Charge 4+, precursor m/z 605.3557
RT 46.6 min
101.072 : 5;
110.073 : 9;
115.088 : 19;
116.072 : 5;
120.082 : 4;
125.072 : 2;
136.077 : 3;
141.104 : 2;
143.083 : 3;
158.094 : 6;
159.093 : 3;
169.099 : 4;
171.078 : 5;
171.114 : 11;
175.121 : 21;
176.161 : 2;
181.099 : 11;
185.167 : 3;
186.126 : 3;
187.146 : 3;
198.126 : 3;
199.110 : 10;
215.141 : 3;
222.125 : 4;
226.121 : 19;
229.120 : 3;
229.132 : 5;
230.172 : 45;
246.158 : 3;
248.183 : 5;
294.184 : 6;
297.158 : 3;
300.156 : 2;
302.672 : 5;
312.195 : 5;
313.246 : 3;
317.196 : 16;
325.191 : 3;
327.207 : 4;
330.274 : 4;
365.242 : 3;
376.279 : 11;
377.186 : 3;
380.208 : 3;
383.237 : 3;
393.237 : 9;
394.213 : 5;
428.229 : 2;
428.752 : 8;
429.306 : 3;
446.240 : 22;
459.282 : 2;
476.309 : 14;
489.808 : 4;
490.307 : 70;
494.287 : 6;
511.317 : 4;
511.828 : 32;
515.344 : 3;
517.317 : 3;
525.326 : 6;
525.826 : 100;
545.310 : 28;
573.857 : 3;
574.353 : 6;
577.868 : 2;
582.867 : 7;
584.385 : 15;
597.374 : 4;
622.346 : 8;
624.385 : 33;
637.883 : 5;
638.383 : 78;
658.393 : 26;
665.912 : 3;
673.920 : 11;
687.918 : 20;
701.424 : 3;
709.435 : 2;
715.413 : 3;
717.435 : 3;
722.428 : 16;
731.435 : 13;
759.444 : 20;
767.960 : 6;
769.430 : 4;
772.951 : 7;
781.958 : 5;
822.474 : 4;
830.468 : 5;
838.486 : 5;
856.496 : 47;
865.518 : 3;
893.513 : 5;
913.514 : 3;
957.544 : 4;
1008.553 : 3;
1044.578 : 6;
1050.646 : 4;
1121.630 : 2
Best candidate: (tmt)-YTQK(tmt)APQVSTPTLVEAAR (99%)
Molecular formula: C102[13C]8H182N26[15N]2O32 | Calculated mass: 2417.3684 Da | Error: +10.4 ppm | Intensity explained: 72% | Cleavages seen: 17 of 17 | Order not fixed by the main ion series: none
Interpreted peaks: y1+ at 175.121, y2+ at 246.158, y3+ at 317.196, y4+ at 446.240, y5+ at 545.310, y6+ at 658.393, y7+ at 759.444, y8+ at 856.496, y8++ at 428.752, y9+ at 957.544, y10+ at 1044.578, b1+ at 393.237, b2+ at 494.287, b3+ at 622.346, b4++ at 490.307, b5+ at 1050.646, b5++ at 525.826, b6++ at 574.353, b7++ at 638.383, b8++ at 687.918, b9++ at 731.435, b10++ at 781.958, y1-NH3+ at 158.094, y2-NH3+ at 229.132, y4-H2O+ at 428.229, y8-H2O+ at 838.486, b5-NH3++ at 517.317, b9-H2O++ at 722.428, b10-H2O++ at 772.951, a1+ at 365.242, AA-CO internal at 115.088, AP-CO internal at 141.104, AA internal at 143.083, AP internal at 169.099, TP-CO internal at 171.114, TP-H2O internal at 181.099, TL-CO internal at 187.146, PQ-CO internal at 198.126, TP internal at 199.110, TL internal at 215.141, PQ internal at 226.121, VE internal at 229.120, PTL-H2O internal at 294.184, APQ internal at 297.158, TPT internal at 300.156, PTL internal at 312.195, PQV internal at 325.191, K(tmt)A internal at 429.306, imm(Q) at 101.072, imm(Y) at 136.077, intact tag at 230.172

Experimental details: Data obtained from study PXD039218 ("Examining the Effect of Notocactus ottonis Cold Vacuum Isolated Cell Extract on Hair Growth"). Experimental condition: organism: Mus musculus; material: skin; treatment: vehicle (propylene glycol, ethanol, water); time: 1 week; fraction: 4. For digestion, trypsin was used. Which instrument and fragmentation? Q Exactive and HCD.